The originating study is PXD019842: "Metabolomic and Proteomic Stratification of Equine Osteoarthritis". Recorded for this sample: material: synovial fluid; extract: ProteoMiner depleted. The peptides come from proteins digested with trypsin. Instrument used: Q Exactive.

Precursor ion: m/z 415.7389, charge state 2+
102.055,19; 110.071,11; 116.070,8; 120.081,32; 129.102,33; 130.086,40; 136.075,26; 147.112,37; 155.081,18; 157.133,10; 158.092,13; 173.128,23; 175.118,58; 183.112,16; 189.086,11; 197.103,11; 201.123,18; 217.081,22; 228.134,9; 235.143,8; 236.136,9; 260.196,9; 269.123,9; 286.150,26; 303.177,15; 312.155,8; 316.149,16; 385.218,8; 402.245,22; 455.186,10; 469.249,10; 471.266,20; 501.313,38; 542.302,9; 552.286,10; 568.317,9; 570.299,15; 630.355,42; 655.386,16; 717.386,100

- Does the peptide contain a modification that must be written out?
  None to report.

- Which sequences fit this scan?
  ISEVVQR
Match confidence: 99%
Also possible: nothing close

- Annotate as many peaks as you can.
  {"102.055": "Imm-E", "158.092": "y1-17", "173.128": "a2", "175.118": "y1", "183.112": "b2-18", "189.086": "internal SE-28", "201.123": "b2", "217.081": "internal SE", "228.134": "internal VQ", "286.150": "y2-17", "303.177": "y2", "312.155": "b3-18", "316.149": "internal SEV", "385.218": "y3-17", "402.245": "y3", "501.313": "y4", "630.355": "y5", "717.386": "y6"}

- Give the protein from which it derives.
  Aldehyde dehydrogenase (ALDH3A1, A0A9L0RRF2), residues 72 to 78.